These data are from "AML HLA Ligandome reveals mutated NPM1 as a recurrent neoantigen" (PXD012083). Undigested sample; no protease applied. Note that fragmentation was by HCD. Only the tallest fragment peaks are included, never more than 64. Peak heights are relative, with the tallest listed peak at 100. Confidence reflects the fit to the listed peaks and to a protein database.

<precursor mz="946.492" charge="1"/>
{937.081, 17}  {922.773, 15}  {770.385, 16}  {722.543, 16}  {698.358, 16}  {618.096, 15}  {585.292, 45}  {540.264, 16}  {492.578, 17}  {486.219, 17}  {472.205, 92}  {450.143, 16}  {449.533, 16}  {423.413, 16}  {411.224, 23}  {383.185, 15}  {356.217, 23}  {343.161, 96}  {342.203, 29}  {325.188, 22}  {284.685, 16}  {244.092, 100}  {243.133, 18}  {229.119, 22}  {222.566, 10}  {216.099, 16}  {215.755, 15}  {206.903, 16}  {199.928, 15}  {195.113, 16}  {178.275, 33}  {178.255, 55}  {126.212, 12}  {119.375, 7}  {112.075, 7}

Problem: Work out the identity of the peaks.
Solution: 244.092 (b2) | 343.161 (b3) | 472.205 (b4) | 585.292 (b5) | 698.358 (b6) | 216.099 (a2) | 229.119 (int(EV)) | 243.133 (int(EL)) | 342.203 (int(VEL)) | 356.217 (int(ELL))

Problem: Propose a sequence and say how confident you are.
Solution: NEVELLVM (0.95)

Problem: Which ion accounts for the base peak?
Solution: m/z 244.092: b2, the first 2 residues (NE), charge 1+.

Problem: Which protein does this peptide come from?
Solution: 26S proteasome non-ATPase regulatory subunit 13 (PSMD13, Q9UNM6), residues 305 to 312.

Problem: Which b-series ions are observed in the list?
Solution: b2, b3, b4, b5 and b6.